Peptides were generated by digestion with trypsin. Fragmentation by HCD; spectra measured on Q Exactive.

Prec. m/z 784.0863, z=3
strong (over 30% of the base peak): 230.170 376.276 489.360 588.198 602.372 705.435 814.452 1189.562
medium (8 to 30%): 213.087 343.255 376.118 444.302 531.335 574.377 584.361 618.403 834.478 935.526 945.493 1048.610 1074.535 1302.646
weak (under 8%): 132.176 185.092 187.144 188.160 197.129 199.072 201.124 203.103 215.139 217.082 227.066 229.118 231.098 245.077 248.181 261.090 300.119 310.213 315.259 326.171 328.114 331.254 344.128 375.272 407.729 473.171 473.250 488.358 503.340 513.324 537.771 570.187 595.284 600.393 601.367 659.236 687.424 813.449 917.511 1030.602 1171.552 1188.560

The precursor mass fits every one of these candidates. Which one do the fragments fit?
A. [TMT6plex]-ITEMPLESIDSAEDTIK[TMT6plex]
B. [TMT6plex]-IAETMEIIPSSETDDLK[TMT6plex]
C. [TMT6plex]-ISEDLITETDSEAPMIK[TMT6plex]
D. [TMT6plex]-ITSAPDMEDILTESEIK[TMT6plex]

Answer: D ([TMT6plex]-ITSAPDMEDILTESEIK[TMT6plex]). Totals of matched b and y ions: 6 for A, 3 for B, 3 for C and 16 for D.

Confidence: confident, 99%
Explained peaks:
PD-CO internal	185.092
LT-CO internal	187.144
LT-H2O internal	197.129
ES-H2O internal	199.072
DI-CO internal	201.124
TE-CO internal	203.103
PD internal	213.087
LT internal	215.139
ES internal	217.082
ED-H2O internal	227.066
DI internal	229.118
tag ion	230.170
TE internal	231.098
ED internal	245.077
ME internal	261.090
a1	315.259
b1	343.255
PDM internal	344.128
DME internal	376.118
y1	376.276
b2	444.302
PDME internal	473.171
y2	489.360
a3	503.340
b3-H2O	513.324
b3	531.335
a4	574.377
b4-H2O	584.361
PDMED internal	588.198
y3-H2O	600.393
b4	602.372
y3	618.403
y4-H2O	687.424
y4	705.435
b6	814.452
y5	834.478
y6-H2O	917.511
y6	935.526
b7	945.493
y7-H2O	1030.602
y7	1048.610
b8	1074.535
b9-H2O	1171.552
b9	1189.562
b10	1302.646